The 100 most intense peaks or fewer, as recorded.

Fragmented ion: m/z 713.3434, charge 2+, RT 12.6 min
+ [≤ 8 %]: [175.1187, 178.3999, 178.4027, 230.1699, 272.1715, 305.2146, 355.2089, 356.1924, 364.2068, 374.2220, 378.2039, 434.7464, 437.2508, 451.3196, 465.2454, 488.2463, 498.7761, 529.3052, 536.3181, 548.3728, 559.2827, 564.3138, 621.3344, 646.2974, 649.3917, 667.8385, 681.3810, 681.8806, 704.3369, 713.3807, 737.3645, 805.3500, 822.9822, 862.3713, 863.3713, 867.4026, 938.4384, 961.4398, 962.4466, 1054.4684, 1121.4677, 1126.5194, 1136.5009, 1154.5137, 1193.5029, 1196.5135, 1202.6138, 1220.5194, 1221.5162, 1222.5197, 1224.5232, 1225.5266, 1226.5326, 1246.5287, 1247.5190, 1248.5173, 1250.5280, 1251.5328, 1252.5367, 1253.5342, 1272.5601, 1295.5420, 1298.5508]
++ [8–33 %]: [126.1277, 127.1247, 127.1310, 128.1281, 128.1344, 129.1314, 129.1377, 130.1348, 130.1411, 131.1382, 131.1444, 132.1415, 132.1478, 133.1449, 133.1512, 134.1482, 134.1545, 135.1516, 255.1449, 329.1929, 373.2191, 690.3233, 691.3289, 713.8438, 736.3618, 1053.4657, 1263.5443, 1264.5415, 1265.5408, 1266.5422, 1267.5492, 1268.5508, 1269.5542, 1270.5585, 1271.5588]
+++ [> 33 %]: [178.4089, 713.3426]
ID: (+304.21)-C(+57.02)VGDMADTPR (0.99)
Modified residues: a TMTpro tag on the N-terminus and carbamidomethylation on C1 | Molecular formula: C51[13C]7H97N15[15N]2O20S2 | Precursor mass error: +0.7 ppm | Explained intensity: 61% | Cleavages seen: 9 of 9 | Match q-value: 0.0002 | Protein match: Septin-9 (SEPTIN9, Q9UHD8) | Location: 248-257 | Taxon: Homo sapiens | Measured neutral mass: 1424.672 Da | Order taken from the database: none
Fragment matches: 175.1187 y1 +R; 272.1715 y2 +P; 373.2191 y3 +T; 488.2463 y4 +D; 559.2827 y5 +A; 690.3233 y6 +M; 805.3500 y7 +D; 862.3713 y8 +G; 961.4398 y9 +V; 465.2454 b1 +(+304.21)-C(+57.02); 564.3138 b2 +V; 621.3344 b3 +G; 736.3618 b4 +D; 867.4026 b5 +M; 938.4384 b6 +A; 1053.4657 b7 +D; 1154.5137 b8 +T; 255.1449 y2-NH3; 355.2089 y3-H2O; 356.1924 y3-NH3; 1136.5009 b8-H2O; 437.2508 a1; 536.3181 a2; 1126.5194 a8; 704.3369 p-H2O++; 713.3426 p++; 305.2146 tag ion; 126.1277 tag reporter; 127.1247 tag reporter; 127.1310 tag reporter; 128.1281 tag reporter; 128.1344 tag reporter; 129.1314 tag reporter; 129.1377 tag reporter; 130.1348 tag reporter; 130.1411 tag reporter; 131.1382 tag reporter; 131.1444 tag reporter; 132.1415 tag reporter; 132.1478 tag reporter; 133.1449 tag reporter; 133.1512 tag reporter; 134.1482 tag reporter; 134.1545 tag reporter; 135.1516 tag reporter; 374.2220 y3 iso1; 691.3289 y6 iso1; 713.8438 p++ iso1; 737.3645 b4 iso1; 863.3713 y8 iso1; 962.4466 y9 iso1; 1054.4684 b7 iso1

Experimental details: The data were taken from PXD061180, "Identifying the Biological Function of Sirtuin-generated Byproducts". Origin (species): Homo sapiens. Conditions of this sample: strain: HCT116; material: cell lysate; extract: soluble fraction after 48-58 °C heat gradient; multiplexed treatments: water control, O-acetyl-ADP-ribose, ADP-ribose, nicotinamide, NAD, AMP (1 mM each). Protein digestion was performed with trypsin. Fragment spectra were generated by HCD and measured on Orbitrap Fusion Lumos.